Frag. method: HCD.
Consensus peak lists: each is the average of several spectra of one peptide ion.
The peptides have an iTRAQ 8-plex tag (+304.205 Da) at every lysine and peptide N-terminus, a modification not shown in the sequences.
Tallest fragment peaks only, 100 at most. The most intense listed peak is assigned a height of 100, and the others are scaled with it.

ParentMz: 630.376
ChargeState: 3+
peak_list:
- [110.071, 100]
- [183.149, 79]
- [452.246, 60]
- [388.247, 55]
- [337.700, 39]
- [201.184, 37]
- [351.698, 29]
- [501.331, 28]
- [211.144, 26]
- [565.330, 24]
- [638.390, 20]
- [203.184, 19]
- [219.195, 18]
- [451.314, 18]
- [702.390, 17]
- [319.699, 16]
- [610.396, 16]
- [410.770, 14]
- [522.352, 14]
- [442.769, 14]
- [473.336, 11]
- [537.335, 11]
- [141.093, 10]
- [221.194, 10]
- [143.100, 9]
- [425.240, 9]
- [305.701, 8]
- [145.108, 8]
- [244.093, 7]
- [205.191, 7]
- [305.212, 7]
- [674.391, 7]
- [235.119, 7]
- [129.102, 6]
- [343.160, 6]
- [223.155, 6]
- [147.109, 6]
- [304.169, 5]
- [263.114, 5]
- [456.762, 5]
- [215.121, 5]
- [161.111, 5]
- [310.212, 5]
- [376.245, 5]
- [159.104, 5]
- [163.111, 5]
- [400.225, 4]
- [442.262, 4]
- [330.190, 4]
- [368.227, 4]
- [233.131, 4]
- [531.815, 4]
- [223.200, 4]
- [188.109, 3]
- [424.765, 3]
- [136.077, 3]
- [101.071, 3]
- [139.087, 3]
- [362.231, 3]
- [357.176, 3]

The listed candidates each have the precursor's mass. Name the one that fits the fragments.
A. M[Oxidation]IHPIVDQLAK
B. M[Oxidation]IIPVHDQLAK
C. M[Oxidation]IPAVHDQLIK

Answer: A, M[Oxidation]IHPIVDQLAK.

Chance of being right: 99%
Fragment assignments: imm. Q (101.071), imm. H (110.071), whole tag (305.212), internal-PIV (310.212), internal-VDQ (343.160), b3^2+ (351.698), internal-DQL (357.176), b4^2+ (400.225), internal-PIVD (425.240), y9^3+ (442.262), y1 (451.314), b1 (452.246), b5^2+ (456.762), b2-CH4SO (501.331), y2 (522.352), a2 (537.335), b2 (565.330), b3-CH4SO (638.390), a3 (674.391), b3 (702.390)